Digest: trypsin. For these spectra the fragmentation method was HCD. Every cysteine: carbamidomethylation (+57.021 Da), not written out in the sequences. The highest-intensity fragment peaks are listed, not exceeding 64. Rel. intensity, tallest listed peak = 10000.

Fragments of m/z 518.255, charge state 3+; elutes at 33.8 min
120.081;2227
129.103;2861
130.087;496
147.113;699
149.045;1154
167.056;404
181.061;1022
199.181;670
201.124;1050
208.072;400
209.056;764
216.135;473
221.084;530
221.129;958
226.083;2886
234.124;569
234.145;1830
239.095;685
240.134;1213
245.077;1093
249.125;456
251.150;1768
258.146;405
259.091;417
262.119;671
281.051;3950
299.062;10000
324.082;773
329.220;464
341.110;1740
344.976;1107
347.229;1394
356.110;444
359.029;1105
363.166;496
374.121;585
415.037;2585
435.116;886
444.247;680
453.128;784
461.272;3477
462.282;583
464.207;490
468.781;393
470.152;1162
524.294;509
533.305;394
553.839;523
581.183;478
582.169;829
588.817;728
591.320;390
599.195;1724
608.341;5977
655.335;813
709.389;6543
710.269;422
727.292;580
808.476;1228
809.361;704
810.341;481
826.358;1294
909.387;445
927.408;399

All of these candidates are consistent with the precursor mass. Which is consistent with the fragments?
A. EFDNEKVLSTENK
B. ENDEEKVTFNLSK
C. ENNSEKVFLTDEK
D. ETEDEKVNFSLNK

Choice B, ENDEEKVTFNLSK. Tally of matched b and y ions: 2 for A, 9 for B, 2 for C and 3 for D.

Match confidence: 99%
Fragment matches: 147.113 = y1, 234.145 = y2, 347.229 = y3, 461.272 = y4, 608.341 = y5, 709.389 = y6, 468.781 = y8++, 533.305 = y9++, 655.335 = y11++, 129.103 = y1-H2O, 130.087 = y1-NH3, 216.135 = y2-H2O, 329.220 = y3-H2O, 444.247 = y4-NH3, 591.320 = y5-NH3, 524.294 = y9-H2O++, 588.817 = y10-H2O++, 226.083 = b2-H2O, 341.110 = b3-H2O, 470.152 = b4-H2O, 599.195 = b5-H2O, 727.292 = b6-H2O, 826.358 = b7-H2O, 927.408 = b8-H2O, 464.207 = b8-H2O++, 201.124 = int(VT), 221.129 = int(TF-CO), 234.124 = int(FN-CO), 240.134 = int(EK-H2O), 245.077 = int(DE), 249.125 = int(TF), 258.146 = int(EK), 259.091 = int(EE), 262.119 = int(FN), 356.110 = int(DEE-H2O), 363.166 = int(TFN), 374.121 = int(DEE), 120.081 = imm(F)